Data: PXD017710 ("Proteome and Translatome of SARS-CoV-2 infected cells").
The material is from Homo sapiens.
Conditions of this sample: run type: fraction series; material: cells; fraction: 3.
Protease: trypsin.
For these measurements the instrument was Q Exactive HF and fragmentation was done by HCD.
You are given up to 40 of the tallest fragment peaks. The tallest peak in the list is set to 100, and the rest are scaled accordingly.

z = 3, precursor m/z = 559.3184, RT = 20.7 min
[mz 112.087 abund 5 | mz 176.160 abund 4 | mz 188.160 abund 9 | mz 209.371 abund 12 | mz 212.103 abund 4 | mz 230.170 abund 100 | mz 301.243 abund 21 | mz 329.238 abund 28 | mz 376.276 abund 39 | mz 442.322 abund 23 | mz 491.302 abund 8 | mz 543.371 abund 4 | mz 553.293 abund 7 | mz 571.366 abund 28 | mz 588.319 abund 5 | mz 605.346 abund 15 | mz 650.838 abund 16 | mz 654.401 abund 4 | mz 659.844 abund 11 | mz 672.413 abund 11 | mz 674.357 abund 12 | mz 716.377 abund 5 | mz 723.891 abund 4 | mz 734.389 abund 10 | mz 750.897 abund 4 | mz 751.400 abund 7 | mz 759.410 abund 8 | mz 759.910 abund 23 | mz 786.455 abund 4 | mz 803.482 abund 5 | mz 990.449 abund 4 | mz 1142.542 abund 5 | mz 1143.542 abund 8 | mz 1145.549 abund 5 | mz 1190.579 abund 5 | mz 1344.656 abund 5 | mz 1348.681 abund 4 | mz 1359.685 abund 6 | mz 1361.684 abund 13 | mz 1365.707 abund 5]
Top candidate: (tmt)-VIETNRENDK(tmt) [99%]
Chemical formula: C65[13C]8H124N18[15N]2O24
Calculated mass: 1674.9306 Da
Matched intensity: 69%
Cleavages seen: 9 of 9
Organism: Homo sapiens
Neutral mass: 1674.933 Da
Order taken from the database: none
Annotation:
y1: 376.28
y2: 491.30
y3: 605.35
y4: 734.39
y7^2: 553.29
y9^2: 674.36
b1: 329.24
b2: 442.32
b3: 571.37
b4: 672.41
b5: 786.46
b9^2: 650.84
y3-NH3: 588.32
y4-H2O: 716.38
b4-H2O: 654.40
a1: 301.24
a3: 543.37
immonium R-NH3: 112.09
whole tag: 230.17